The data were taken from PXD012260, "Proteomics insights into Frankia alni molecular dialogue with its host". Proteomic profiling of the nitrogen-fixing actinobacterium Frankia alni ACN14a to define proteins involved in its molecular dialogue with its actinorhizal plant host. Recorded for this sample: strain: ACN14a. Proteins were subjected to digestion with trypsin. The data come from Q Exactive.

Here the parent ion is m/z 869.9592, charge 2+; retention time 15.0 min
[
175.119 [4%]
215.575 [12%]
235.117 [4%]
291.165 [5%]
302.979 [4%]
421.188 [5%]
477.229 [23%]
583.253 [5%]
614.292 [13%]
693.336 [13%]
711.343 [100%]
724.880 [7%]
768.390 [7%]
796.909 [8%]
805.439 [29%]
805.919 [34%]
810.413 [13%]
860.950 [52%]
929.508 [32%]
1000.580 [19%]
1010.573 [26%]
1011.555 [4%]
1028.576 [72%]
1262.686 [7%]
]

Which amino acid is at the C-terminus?
Lysine [K].

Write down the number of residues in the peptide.
16 residues long.

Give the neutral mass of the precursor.
Using (m/z − 1.00728) × 2, the mass is 1737.904 Da.

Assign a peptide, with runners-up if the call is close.
EVRDTSLKVPHGESGK (near certain, 99%)

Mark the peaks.
ion	m/z
internal PH	235.117
y3	291.165
internal PHGE	421.188
y5	477.229
y6	614.292
y7-H2O	693.336
y7	711.343
b13++	724.880
b14++	768.390
b15++	796.909
y15++	805.439
y8	810.413
p-H2O++	860.950
b8	929.508
a9	1000.580
b9-H2O	1010.573
b9-NH3	1011.555
b9	1028.576
b11	1262.686

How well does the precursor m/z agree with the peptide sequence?
Since the calculated m/z is 869.9578, the error works out to +1.7 ppm.